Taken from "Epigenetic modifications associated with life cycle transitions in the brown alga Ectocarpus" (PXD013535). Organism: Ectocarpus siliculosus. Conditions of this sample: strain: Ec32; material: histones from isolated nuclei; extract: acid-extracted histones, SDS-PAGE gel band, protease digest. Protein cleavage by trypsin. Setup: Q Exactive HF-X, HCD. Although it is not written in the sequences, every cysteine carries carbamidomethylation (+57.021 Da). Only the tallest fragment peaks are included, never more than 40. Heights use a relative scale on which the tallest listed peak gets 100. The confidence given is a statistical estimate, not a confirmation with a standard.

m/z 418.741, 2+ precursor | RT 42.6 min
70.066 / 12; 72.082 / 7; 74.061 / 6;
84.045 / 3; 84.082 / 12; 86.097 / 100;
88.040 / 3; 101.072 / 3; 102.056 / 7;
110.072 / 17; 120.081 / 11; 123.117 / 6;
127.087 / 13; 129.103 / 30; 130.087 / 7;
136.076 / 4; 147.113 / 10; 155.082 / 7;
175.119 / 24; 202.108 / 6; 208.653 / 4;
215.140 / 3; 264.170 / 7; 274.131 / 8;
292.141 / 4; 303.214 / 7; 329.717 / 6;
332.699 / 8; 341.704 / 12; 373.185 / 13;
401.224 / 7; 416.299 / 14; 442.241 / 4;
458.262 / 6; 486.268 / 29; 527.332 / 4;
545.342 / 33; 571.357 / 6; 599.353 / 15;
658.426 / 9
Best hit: no peptide assigned
Observed mass: 835.467 Da